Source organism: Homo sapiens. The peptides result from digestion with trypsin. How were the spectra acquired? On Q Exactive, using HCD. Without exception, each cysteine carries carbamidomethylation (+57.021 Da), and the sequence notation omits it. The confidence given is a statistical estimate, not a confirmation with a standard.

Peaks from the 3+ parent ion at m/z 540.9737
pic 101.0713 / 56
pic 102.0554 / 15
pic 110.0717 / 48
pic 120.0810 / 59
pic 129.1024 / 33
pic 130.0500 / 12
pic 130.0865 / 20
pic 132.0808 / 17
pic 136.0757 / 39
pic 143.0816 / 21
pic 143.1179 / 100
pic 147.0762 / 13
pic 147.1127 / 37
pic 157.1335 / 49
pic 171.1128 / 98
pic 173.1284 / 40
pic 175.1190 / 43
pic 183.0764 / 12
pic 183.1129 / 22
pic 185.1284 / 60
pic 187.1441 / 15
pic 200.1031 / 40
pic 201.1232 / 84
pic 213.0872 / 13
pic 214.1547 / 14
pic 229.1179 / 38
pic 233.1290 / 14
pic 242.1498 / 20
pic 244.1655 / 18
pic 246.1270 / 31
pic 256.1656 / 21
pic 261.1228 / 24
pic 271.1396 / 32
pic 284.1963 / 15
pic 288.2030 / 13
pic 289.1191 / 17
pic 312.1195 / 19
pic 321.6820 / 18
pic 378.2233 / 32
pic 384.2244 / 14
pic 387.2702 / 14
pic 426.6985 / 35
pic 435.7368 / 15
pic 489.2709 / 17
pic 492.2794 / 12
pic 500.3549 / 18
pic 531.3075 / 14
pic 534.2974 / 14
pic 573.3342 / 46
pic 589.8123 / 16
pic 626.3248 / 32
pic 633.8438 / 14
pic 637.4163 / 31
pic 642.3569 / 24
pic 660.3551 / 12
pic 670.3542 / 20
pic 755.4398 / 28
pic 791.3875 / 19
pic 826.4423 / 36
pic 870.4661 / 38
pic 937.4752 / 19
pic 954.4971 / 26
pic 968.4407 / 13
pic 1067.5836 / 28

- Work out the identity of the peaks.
  147.1127 [y1 +K] | 489.2709 [y4 +ENV] | 626.3248 [y5 +H] | 826.4423 [y7 +SI] | 954.4971 [y8 +Q] | 1067.5836 [y9 +L] | 534.2974 [y9^2+] | 633.8438 [y11^2+ +AQ] | 171.1128 [b2 +VA] | 284.1963 [b3 +L] | 129.1024 [y1-H2O] | 130.0865 [y1-NH3] | 937.4752 [y8-NH3] | 589.8123 [y10-NH3^2+] | 660.3551 [y12-H2O^2+] | 143.1179 [a2] | 256.1656 [int. ALA] | 271.1396 [int. AAQ] | 384.2244 [int. LAAQ] | 101.0713 [Imm-Q] | 102.0554 [Imm-E] | 110.0717 [Imm-H]

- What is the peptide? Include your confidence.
  VALAAQLQSIHENVK
P(correct): 99%
Not ruled out: none close

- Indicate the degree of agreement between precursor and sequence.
  theoretical_mz=540.9738; error=-0.1 ppm.

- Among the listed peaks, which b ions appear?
  b2 and b3.

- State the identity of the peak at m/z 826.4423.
  m/z: 826.4423 | Ion: y7 | Description: the last 7 residues (SIHENVK), charge 1+